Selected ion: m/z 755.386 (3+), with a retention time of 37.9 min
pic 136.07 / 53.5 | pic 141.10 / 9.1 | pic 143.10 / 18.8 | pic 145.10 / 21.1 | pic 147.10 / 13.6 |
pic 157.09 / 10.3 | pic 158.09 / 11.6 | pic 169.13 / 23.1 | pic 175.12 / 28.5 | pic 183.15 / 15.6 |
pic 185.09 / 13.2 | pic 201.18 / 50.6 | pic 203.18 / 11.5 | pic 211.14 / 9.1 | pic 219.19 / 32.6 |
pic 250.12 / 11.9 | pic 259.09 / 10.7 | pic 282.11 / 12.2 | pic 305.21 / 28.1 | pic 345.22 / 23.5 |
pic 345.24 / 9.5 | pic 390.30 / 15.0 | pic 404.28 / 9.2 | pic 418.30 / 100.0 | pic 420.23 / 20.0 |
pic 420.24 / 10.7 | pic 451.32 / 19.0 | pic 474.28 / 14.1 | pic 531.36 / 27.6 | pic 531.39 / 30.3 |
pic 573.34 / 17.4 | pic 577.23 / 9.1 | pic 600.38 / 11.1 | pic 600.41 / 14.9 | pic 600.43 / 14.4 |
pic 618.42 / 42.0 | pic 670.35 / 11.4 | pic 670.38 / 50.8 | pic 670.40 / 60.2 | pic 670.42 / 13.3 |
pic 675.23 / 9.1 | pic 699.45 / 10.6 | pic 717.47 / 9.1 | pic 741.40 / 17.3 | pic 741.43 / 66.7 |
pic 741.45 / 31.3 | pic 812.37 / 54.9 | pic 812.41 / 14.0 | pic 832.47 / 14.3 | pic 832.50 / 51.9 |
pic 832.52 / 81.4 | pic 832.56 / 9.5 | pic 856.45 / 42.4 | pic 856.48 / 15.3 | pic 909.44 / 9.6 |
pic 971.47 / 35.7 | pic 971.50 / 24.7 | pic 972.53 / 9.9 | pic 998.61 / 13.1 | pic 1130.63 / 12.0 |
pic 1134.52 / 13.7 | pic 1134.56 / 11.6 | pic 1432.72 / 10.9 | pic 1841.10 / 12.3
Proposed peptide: (itraq8)-LLSVDPSNYDDAPVEGIR
ID confidence: secure, 99%
Modifications: an iTRAQ 8-plex tag on the N-terminus; Calculated mass: 2263.1639 Da; Intensity explained: 39%; Bond coverage: 13 of 17; Neutral mass: 2263.136 Da; Residues whose order the peaks leave open: P6-N8, E15-I17
Fragment assignments: b1 (418.30) | y7 (741.43) | b5 (832.50) | y6 (670.38) | y8 (856.45) | b3 (618.42) | y9 (971.47) | b2 (531.39) | y1 (175.12) | whole tag (305.21) | y5 (573.34) | a1 (390.30) | b3-H2O (600.41) | y4 (474.28) | b8 (1130.63) | y1-NH3 (158.09) | y10 (1134.56) | b4 (717.47)

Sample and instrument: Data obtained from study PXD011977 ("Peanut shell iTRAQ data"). Sample from Arachis hypogaea. Sample details: run type: fraction series; material: shell; extract: high-pH reversed-phase peptide fraction; itraq channels: mixed treatment conditions. Proteins were subjected to digestion with trypsin. Acquired on TripleTOF 5600.